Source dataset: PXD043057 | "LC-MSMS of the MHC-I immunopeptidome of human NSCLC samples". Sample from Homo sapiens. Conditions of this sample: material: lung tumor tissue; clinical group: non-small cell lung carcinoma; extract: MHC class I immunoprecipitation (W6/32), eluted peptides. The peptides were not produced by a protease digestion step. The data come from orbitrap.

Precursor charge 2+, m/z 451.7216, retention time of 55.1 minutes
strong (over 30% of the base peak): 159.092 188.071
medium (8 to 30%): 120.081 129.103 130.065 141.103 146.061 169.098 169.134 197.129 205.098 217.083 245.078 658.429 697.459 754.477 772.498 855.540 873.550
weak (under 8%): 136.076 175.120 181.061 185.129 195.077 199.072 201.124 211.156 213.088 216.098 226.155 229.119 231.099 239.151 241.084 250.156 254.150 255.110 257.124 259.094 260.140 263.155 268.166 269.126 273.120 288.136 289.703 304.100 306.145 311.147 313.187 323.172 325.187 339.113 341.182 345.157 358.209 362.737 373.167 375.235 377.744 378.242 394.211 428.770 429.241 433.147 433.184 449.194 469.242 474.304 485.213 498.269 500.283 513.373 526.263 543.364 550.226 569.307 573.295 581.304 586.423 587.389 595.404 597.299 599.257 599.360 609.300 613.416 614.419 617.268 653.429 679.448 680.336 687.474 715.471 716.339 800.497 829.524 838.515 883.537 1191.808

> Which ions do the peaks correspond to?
[(141.10, "a2+"), (159.09, "imm. W"), (169.10, "b2+"), (205.10, "y1+"), (250.16, "b3-H2O+"), (254.15, "int(PVG)"), (255.11, "int(GSQ-H2O)"), (268.17, "b3+"), (273.12, "int(GSQ)"), (288.14, "y2-H2O+"), (306.15, "y2+"), (325.19, "b4+"), (341.18, "int(PVGS)"), (345.16, "y3-H2O+"), (394.21, "b5-H2O+"), (469.24, "int(PVGSQ)"), (526.26, "int(PVGSQG)"), (569.31, "a7+"), (597.30, "b7+"), (617.27, "y6-H2O+"), (680.34, "b8-H2O+"), (716.34, "y7-H2O+")]

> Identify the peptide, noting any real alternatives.
APVGSQGTW
Reliability: 0.99

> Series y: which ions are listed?
y1 and y2.

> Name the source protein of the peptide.
Integrin alpha-X (ITGAX, P20702), residues 851 to 859.

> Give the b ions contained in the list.
b2, b3, b4 and b7.

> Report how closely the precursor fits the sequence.
Using the theoretical m/z of 451.7220, one obtains an error of -0.8 ppm.